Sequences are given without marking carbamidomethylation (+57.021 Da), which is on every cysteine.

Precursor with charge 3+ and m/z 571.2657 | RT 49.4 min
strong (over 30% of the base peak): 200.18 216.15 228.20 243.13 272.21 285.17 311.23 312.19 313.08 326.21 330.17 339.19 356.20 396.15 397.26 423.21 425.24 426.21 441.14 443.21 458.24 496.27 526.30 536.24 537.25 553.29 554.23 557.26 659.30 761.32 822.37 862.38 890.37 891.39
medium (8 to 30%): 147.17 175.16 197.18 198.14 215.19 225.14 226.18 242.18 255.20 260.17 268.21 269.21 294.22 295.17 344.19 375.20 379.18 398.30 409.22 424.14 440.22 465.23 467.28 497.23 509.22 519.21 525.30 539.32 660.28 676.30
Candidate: ERSPSFGEYYSHPR [99%]
Calculated mass: 1710.7750 Da | Error: +0.1 ppm | Matched intensity: 25% | Bonds covered: 8 of 13 | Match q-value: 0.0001 | From protein: Catalase HPII (katE, P21179) | Species: Escherichia coli | Observed mass: 1710.775 Da | Stretches of unproven order: E1-S5, F6-G7
Interpreted peaks:
175.16 → y1+
272.21 → y2+
409.22 → y3+
496.27 → y4+
659.30 → y5+
822.37 → y6+
557.26 → b5+
761.32 → b7+
890.37 → b8+
467.28 → y7-H2O++
268.21 → b2-H2O+
269.21 → b2-NH3+
539.32 → b5-H2O+
676.30 → a6+
497.23 → y4+ 13C
660.28 → y5+ 13C
891.39 → b8+ 13C

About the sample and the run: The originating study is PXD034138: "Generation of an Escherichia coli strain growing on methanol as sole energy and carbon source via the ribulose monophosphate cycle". Species sampled: Escherichia coli. The sample: material: cells. The proteins underwent trypsin digestion. MS used: Orbitrap Fusion Lumos. Expect fragment mass errors of up to 0.5 m/z.